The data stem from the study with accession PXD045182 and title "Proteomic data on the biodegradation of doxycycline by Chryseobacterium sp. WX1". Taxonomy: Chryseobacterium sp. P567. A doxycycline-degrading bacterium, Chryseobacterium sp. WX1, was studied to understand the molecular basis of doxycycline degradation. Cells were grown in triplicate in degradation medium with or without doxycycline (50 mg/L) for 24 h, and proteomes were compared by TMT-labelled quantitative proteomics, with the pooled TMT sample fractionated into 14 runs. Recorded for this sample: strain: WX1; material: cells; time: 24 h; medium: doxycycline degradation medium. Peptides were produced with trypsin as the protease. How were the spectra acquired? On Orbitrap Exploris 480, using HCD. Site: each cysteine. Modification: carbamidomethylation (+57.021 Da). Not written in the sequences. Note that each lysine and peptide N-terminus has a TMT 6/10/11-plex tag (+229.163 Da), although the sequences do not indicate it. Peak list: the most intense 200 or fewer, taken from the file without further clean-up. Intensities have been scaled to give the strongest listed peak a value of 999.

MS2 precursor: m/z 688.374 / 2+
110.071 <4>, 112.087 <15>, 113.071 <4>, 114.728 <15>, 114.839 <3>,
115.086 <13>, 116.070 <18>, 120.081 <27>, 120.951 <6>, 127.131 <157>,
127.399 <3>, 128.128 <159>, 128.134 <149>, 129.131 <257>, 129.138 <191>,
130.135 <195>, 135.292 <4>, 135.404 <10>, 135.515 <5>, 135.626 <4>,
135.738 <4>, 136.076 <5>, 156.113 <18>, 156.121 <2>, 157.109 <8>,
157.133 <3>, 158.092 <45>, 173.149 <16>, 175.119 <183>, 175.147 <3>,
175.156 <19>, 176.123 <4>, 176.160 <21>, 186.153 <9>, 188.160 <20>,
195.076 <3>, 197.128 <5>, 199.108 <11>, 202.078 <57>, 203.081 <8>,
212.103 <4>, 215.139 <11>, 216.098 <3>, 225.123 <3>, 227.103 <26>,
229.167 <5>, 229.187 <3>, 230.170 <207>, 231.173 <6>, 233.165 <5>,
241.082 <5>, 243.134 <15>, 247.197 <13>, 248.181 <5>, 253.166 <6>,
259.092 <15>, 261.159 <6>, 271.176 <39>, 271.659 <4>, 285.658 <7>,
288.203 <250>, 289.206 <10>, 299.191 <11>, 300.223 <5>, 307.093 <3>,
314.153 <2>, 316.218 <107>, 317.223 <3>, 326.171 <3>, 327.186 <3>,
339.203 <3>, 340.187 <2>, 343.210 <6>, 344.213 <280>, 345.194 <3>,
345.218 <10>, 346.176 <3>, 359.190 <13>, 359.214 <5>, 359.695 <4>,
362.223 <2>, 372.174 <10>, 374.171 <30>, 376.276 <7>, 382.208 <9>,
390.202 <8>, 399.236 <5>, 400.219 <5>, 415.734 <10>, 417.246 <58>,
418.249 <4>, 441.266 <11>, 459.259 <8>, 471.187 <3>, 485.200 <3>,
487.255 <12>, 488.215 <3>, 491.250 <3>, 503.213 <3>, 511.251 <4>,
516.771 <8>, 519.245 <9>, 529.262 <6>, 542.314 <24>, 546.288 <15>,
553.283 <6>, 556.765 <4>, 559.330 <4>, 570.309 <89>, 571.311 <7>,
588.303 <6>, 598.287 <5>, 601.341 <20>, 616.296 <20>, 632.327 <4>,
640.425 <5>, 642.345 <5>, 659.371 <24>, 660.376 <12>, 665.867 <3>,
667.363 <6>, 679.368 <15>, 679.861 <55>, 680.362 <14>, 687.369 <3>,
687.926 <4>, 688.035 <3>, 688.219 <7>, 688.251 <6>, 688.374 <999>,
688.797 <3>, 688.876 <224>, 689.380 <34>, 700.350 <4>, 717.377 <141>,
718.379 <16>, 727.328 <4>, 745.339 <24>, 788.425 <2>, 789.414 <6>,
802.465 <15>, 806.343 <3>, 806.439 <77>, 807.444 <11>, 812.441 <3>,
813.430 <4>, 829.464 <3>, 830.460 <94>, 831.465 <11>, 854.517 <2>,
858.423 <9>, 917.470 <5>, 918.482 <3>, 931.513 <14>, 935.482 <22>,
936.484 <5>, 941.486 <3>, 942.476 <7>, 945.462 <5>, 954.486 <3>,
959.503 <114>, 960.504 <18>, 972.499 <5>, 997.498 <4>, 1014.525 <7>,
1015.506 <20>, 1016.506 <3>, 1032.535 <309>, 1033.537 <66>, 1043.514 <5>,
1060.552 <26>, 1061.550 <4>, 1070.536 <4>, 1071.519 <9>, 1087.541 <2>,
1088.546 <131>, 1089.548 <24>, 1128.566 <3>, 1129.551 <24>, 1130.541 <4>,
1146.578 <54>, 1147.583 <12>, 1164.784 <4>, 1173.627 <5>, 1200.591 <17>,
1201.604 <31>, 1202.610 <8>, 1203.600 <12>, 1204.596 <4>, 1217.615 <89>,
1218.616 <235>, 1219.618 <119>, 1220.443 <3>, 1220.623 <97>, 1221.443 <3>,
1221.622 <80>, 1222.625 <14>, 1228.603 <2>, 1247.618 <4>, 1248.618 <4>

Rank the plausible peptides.
NPEFLEELR, 99%

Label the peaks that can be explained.
mz,ion
112.087,imm. R-NH3
120.081,imm. F
127.131,tag reporter
128.128,tag reporter
128.134,tag reporter
129.131,tag reporter
129.138,tag reporter
130.135,tag reporter
157.109,y1-H2O
158.092,y1-NH3
175.119,y1
176.123,y1 M+1
199.108,int. PE-CO
215.139,int. LE-CO
225.123,int. LE-H2O
227.103,int. PE
230.170,whole tag
231.173,whole tag M+1
233.165,int. FL-CO
241.082,int. EE-H2O
243.134,int. LE
259.092,int. EE
261.159,int. FL
271.176,y2-NH3
288.203,y2
289.206,y2 M+1
316.218,a1
317.223,a1 M+1
344.213,b1
345.218,b1 M+1
372.174,int. LEE
374.171,int. PEF
390.202,int. EFL
399.236,y3-H2O
400.219,y3-NH3
417.246,y3
418.249,y3 M+1
441.266,b2
487.255,int. PEFL
516.771,y8++
519.245,int. EFLE
529.262,y4-NH3
542.314,a3
546.288,y4
553.283,b3-NH3
570.309,b3
571.311,b3 M+1
616.296,int. PEFLE
642.345,y5-NH3
659.371,y5
660.376,y5 M+1
679.368,parent-H2O++
679.861,parent-NH3++
680.362,parent-NH3++ M+1
688.374,parent++
688.876,parent++ M+1
689.380,a4
700.350,b4-NH3
717.377,b4
718.379,b4 M+1
745.339,int. PEFLEE
788.425,y6-H2O
789.414,y6-NH3
802.465,a5
806.439,y6
807.444,y6 M+1
813.430,b5-NH3
830.460,b5
831.465,b5 M+1
917.470,y7-H2O
931.513,a6
935.482,y7
936.484,y7 M+1
941.486,b6-H2O
942.476,b6-NH3
959.503,b6
960.504,b6 M+1
1014.525,y8-H2O
1015.506,y8-NH3
1016.506,y8-NH3 M+1
1032.535,y8
1033.537,y8 M+1
1060.552,a7
1061.550,a7 M+1
1070.536,b7-H2O
1071.519,b7-NH3
1088.546,b7
1089.548,b7 M+1